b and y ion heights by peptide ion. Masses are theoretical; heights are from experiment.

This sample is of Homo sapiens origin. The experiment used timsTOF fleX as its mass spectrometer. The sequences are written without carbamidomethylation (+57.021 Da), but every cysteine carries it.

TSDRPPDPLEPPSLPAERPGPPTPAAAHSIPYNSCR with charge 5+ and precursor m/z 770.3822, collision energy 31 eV
<pre>
385.177 <80> <b7^2+>
433.704 <60> <b8^2+>
460.215 <33> <b4>
490.246 <43> <b9^2+>
554.767 <50> <b10^2+>
603.293 <41> <b11^2+>
699.288 <39> <y5>
751.878 <40> <b14^2+>
769.348 <100> <b7>
796.341 <24> <y6>
866.400 <28> <b8>
898.431 <22> <y17^2+>
909.425 <39> <y7>
979.484 <26> <b9>
1108.527 <30> <b10>
1133.516 <13> <y9>
1173.574 <34> <y22^2+>
</pre>

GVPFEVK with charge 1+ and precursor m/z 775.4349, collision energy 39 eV
<pre>
401.218 <41> <b4>
522.292 <47> <y4>
530.261 <47> <b5>
619.345 <100> <y5>
629.329 <25> <b6>
</pre>

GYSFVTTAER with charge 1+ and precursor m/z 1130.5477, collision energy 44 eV
<pre>
308.124 <48> <b3>
577.294 <100> <y5>
676.362 <37> <y6>
823.431 <21> <y7>
956.436 <28> <b9>
</pre>

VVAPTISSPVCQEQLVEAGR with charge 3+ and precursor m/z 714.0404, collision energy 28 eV
<pre>
270.181 <46> <b3>
303.178 <21> <y3>
432.220 <57> <y4>
468.282 <43> <b5>
515.270 <25> <y9^2+>
531.289 <100> <y5>
581.366 <22> <b6>
595.285 <48> <y10^2+>
644.373 <62> <y6>
644.819 <20> <y11^2+>
668.398 <10> <b7>
693.346 <32> <y12^2+>
736.862 <30> <y13^2+>
755.430 <30> <b8>
772.431 <39> <y7>
780.378 <19> <y14^2+>
836.920 <27> <y15^2+>
852.483 <11> <b9>
887.444 <29> <y16^2+>
901.474 <64> <y8>
935.970 <38> <y17^2+>
951.551 <36> <b10>
971.489 <50> <y18^2+>
1029.532 <30> <y9>
1111.582 <14> <b11>
1189.563 <16> <y10>
1239.640 <14> <b12>
1496.741 <16> <b14>
1609.825 <3> <b15>
</pre>

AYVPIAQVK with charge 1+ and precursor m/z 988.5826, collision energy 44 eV
<pre>
235.108 <81> <b2>
374.240 <62> <y3>
431.229 <39> <b4>
445.277 <60> <y4>
544.313 <36> <b5>
615.350 <19> <b6>
655.414 <100> <y6>
743.409 <38> <b7>
754.482 <32> <y7>
842.477 <56> <b8>
</pre>

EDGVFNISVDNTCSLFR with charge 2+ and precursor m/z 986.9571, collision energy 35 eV
<pre>
245.077 <78> <b2>
401.167 <100> <b4>
775.362 <47> <b7>
783.382 <65> <y6>
897.425 <51> <y7>
1012.452 <29> <y8>
1111.520 <98> <y9>
1198.552 <83> <y10>
1311.636 <47> <y11>
</pre>

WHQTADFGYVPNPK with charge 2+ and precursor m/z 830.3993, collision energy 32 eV
<pre>
324.146 <89> <b2>
452.204 <49> <b3>
455.261 <22> <y4>
553.252 <34> <b4>
554.330 <84> <y5>
624.289 <28> <b5>
717.393 <43> <y6>
739.316 <100> <b6>
886.384 <88> <b7>
921.483 <47> <y8>
943.406 <37> <b8>
1036.510 <22> <y9>
1106.469 <45> <b9>
1107.547 <55> <y10>
1205.537 <31> <b10>
1208.595 <73> <y11>
1336.653 <64> <y12>
1473.712 <11> <y13>
</pre>

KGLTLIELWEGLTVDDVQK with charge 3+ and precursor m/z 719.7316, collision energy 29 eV
<pre>
527.818 <100> <b9^2+>
592.340 <41> <b10^2+>
604.294 <49> <y5>
620.850 <61> <b11^2+>
626.424 <53> <b6>
701.864 <79> <y12^2+>
703.362 <62> <y6>
755.466 <84> <b7>
804.410 <75> <y7>
868.550 <47> <b8>
974.515 <50> <y9>
1054.630 <32> <b9>
1240.694 <23> <b11>
1353.778 <63> <b12>
</pre>

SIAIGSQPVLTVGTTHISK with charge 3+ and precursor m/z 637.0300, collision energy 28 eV
<pre>
201.123 <30> <b2>
272.160 <33> <b3>
293.171 <54> <y5^2+>
372.206 <34> <y7^2+>
385.245 <33> <b4>
421.740 <41> <y8^2+>
442.266 <19> <b5>
472.264 <35> <y9^2+>
484.288 <31> <y4>
585.336 <22> <y5>
626.867 <40> <y12^2+>
686.383 <70> <y6>
690.896 <34> <y13^2+>
734.412 <48> <y14^2+>
743.405 <35> <y7>
754.409 <4> <b8>
762.923 <68> <y15^2+>
819.465 <43> <y16^2+>
838.473 <37> <b17^2+>
842.473 <38> <y8>
853.478 <16> <b9>
854.983 <100> <y17^2+>
943.521 <21> <y9>
966.562 <30> <b10>
1056.605 <24> <y10>
1155.673 <8> <y11>
1252.726 <21> <y12>
</pre>

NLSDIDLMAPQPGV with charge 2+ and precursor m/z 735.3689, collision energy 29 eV
<pre>
272.160 <70> <y3>
430.193 <35> <b4>
497.272 <72> <y5>
543.277 <35> <b5>
568.309 <80> <y6>
658.304 <45> <b6>
699.349 <14> <y7>
771.388 <35> <b7>
812.433 <14> <y8>
902.429 <32> <b8>
973.466 <38> <b9>
1040.545 <6> <y10>
1155.571 <100> <y11>
1198.577 <35> <b11>
</pre>

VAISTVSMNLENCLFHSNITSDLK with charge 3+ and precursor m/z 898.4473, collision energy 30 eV
<pre>
472.277 <100> <b5>
571.345 <45> <b6>
658.377 <15> <b7>
789.417 <60> <b8>
1018.482 <44> <y17^2+>
1061.998 <26> <y18^2+>
1205.573 <52> <y21^2+>
1217.573 <37> <b22^2+>
</pre>